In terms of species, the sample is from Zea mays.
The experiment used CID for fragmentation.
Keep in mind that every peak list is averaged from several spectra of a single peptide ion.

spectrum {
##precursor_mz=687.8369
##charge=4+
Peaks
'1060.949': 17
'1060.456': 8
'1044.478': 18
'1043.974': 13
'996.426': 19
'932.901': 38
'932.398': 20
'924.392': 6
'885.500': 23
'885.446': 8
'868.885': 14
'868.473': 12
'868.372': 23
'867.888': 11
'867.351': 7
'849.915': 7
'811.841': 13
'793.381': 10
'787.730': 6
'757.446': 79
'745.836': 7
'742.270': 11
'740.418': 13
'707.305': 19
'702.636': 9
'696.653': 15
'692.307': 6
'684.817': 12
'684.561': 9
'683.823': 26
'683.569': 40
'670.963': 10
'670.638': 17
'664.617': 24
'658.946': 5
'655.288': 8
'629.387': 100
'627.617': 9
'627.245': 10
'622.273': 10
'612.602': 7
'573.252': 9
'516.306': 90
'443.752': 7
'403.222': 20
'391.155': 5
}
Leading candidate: MQEHTDLQHEKDELEQQLLEVR [0.90]
PTMs: none
Calculated monoisotopic mass: 2747.3185 Da
Order taken from the database: M1-T5, L7-E15, E20-R22
Interpreted peaks: y(3) (403.22); y(4) (516.31); y(5) (629.39); y(6) (757.45); y(7) (885.50); b(5) (627.25); b(6) (742.27); b(15)(2+) (932.40); b(16)(2+) (996.43); b(16)(3+) (664.62); b(17)(2+) (1060.46); b(17)(3+) (707.31); y(6)-NH3 (740.42); y(7)-NH3 (868.47); precursor-NH3(4+) (683.57); precursor-NH3(4+) M+1 (683.82); b(15)(2+) M+1 (932.90); b(17)(2+) M+1 (1060.95)